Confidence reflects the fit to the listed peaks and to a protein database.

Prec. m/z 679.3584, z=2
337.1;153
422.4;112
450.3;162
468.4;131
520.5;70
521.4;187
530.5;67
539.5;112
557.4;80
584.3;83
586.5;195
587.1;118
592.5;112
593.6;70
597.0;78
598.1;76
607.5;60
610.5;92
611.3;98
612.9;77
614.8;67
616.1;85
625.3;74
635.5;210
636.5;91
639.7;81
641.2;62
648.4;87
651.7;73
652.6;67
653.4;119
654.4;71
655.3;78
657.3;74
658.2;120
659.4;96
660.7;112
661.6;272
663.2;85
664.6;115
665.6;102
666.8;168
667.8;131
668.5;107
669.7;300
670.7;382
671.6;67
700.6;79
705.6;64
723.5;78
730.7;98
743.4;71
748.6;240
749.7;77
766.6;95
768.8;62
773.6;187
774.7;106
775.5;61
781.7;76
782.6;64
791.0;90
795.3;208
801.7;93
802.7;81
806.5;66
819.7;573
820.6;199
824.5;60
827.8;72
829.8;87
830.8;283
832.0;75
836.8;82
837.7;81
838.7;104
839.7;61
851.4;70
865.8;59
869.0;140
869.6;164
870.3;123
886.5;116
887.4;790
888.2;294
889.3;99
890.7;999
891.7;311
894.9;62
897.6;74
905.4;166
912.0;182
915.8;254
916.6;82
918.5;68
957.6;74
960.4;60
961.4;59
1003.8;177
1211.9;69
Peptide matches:
1) EGPALAALDEMLK: 0.99
Mods: none
Elemental formula: C59H100N14O20S
Mass error: +4.7 ppm
Share of listed intensity explained: 33%
Bonds covered: 7 of 12
Precursor neutral mass: 1356.702 Da
Order not shown by the fragments: E1-G2, P3-A4, E10-K13
Marked peaks: y4 at 520.5 | y5 at 635.5 | y6 at 748.6 | y7 at 819.7 | y8 at 890.7 | y9 at 1003.8 | y11++ at 586.5 | b5 at 468.4 | b6 at 539.5 | b7 at 610.5 | b8 at 723.5 | b9 at 838.7 | b5-H2O at 450.3 | b6-H2O at 521.4 | b7-H2O at 592.5 | b8-H2O at 705.6 | prec-H2O++ at 670.7 | y5 isotope at 636.5 | y6 isotope at 749.7 | b9 isotope at 839.7 | y8 isotope at 891.7

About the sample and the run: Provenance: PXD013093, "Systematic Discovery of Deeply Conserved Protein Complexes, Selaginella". Sample from Selaginella moellendorffii. Recorded for this sample: run type: fraction series; material: green tissue; extract: native protein extract, size exclusion chromatography; fraction: SEC fraction 23. Digestion was done with trypsin. The peptides were measured on Orbitrap Fusion Lumos. Fragment tolerance: 0.5 m/z.